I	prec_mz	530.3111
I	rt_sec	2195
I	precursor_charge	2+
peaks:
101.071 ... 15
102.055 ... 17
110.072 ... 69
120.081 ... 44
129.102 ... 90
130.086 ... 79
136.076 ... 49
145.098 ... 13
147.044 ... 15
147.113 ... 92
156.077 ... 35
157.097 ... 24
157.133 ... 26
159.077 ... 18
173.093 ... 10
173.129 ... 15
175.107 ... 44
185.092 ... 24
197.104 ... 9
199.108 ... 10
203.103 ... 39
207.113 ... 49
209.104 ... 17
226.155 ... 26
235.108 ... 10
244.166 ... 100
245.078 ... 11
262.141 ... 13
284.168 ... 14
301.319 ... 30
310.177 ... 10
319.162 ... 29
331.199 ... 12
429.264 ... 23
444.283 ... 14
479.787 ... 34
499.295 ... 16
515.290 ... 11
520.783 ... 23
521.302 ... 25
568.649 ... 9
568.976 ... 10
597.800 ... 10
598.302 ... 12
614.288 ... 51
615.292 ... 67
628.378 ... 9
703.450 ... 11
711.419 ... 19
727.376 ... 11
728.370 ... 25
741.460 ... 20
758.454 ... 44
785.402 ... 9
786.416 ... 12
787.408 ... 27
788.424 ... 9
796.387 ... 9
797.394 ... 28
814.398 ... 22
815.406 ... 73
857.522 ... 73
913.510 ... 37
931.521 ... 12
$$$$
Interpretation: TTVGRILGDK
Confidence: 0.99
Mods: none | Elemental formula: C45H82N14O15 | Error: -0.7 ppm | Taxon: Mus musculus
Matched peaks: 129.102 = y1-H2O, 130.086 = y1-NH3, 147.113 = y1, 175.107 = a2, 185.092 = b2-H2O, 203.103 = b2, 262.141 = y2, 319.162 = y3, 429.264 = y8++, 479.787 = y9++, 515.290 = b5, 521.302 = precursor-H2O++, 628.378 = b6, 741.460 = b7, 758.454 = y7, 857.522 = y8, 913.510 = b9

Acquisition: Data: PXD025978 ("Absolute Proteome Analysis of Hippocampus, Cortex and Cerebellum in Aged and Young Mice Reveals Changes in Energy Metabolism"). organism=Mus musculus. Conditions of this sample: strain: C57BL/10J; extract: SDS lysate, MED FASP LysC and trypsin digest. Proteins were subjected to digestion with trypsin. Mass spectrometer: Q Exactive HF. Fragmentation method: HCD.